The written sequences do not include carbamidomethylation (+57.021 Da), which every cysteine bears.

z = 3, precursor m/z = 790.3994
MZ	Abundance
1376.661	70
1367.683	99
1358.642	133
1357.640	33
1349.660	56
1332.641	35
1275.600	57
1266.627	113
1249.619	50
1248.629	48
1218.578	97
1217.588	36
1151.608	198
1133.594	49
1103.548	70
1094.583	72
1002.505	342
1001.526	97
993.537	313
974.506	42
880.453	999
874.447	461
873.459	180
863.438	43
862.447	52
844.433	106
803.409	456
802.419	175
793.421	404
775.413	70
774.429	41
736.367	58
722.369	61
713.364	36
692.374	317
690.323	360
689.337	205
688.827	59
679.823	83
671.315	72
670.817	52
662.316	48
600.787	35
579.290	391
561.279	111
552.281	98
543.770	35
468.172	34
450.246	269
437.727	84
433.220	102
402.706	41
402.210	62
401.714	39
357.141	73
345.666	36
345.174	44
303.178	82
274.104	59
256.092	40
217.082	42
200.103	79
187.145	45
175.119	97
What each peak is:
y(1) +R	175.12
y(2) +Q	303.18
y(3) +F	450.25
y(4) +E	579.29
y(5) +L	692.37
y(6) +T	793.42
y(7) +S	880.45
y(8) +L	993.54
y(9) +T	1094.58
y(10) +G	1151.61
y(11) +D	1266.63
y(12) +T	1367.68
y(18)^3+	689.34
b(3) +RFE	433.22
b(4) +Q	561.28
b(5) +Q[Deamidated]	690.32
b(5)^2+	345.67
b(6) +L	803.41
b(6)^2+	402.21
b(7) +A	874.45
b(7)^2+	437.73
b(8) +Q	1002.51
b(9) +T	1103.55
b(9)^2+	552.28
b(10) +D	1218.58
b(11) +G	1275.60
b(12) +T	1376.66
b(12)^2+	688.83
y(6)-H2O	775.41
y(7)-H2O	862.45
y(10)-H2O	1133.59
y(11)-H2O	1248.63
y(11)-NH3	1249.62
y(12)-H2O	1349.66
b(9)-NH3^2+	543.77
b(10)-H2O^2+	600.79
b(12)-H2O	1358.64
b(12)-H2O^2+	679.82
b(13)-H2O^2+	736.37
a(8)	974.51
internal-AQ	200.10
internal-TD	217.08
internal-TDG-H2O	256.09
internal-TDG	274.10
Sequences that fit:
- RFEQQ[Deamidated]LAQTDGTLSTLEFQR (prob. 60%)
- RFEQ[Deamidated]QLAQTDGTLSTLEFQR (prob. 30%)
- RFEQQLAQ[Deamidated]TDGTLSTLEFQR (prob. 5%)
Same sequence; the site is what is uncertain.
Protein match: Charged multivesicular body protein 4a (CHMP4A, Q9BY43)

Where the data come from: This one is from Homo sapiens. Proteins were cut into peptides with trypsin. How were the ions fragmented? By HCD.